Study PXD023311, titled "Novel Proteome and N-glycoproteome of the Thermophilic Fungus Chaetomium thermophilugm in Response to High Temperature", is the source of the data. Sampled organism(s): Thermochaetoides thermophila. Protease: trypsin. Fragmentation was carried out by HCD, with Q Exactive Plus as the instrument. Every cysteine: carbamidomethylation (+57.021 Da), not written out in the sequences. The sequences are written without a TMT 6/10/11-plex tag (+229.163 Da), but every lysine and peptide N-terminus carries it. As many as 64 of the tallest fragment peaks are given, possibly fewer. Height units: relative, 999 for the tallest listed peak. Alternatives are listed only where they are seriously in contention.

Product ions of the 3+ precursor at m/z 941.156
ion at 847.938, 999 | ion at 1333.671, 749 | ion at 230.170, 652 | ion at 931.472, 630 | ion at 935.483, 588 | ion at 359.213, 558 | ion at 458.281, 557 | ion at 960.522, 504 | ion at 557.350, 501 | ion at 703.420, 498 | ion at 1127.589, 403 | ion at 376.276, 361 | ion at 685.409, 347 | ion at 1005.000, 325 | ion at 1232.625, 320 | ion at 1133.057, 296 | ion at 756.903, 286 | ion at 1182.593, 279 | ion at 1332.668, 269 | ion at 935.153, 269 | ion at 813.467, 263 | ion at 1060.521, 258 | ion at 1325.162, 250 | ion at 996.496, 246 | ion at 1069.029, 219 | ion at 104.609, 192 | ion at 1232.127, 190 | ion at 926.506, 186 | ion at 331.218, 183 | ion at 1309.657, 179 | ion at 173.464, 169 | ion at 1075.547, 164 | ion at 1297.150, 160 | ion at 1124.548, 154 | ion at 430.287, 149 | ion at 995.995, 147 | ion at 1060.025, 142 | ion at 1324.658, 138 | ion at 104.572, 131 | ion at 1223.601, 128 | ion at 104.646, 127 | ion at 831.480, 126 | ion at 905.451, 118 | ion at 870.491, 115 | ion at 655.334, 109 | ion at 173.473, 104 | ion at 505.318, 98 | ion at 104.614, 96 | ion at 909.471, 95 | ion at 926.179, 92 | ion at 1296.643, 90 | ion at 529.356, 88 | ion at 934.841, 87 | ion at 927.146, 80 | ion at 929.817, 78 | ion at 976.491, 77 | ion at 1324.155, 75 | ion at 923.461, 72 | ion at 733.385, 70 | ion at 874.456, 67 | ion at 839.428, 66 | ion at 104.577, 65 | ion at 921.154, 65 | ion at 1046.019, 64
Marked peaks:
tag ion: 230.170
a1: 331.218
b1: 359.213
y1: 376.276
a2: 430.287
b2: 458.281
y2: 505.318
a3: 529.356
b3: 557.350
y9++: 655.334
b4: 685.409
y4: 703.420
y10++: 733.385
b13++: 756.903
b5: 813.467
y5: 831.480
y13-NH3++: 839.428
y13++: 847.938
b6: 870.491
y14++: 905.451
b16++: 931.472
precursor-H2O+++: 935.153
precursor-NH3+++: 935.483
y6: 960.522
y16++: 976.491
b17++: 995.995
b17++ 13C: 996.496
y17++: 1005.000
b18++: 1060.025
y18-NH3++: 1060.521
y18++: 1069.029
y7: 1075.547
y19-NH3++: 1124.548
b9: 1127.589
y19++: 1133.057
y20++: 1182.593
b21++: 1223.601
y21++: 1232.127
y21++ 13C: 1232.625
y9: 1309.657
Interpretation: EVVQQGAADSAARPHDEQPTEK 0.99
Intensity explained: 77% | Cleavages seen: 16 of 21 | Source protein: Oligopeptide transporter protein (CTHT_0074600, G0SI59) | Position in protein: 5-26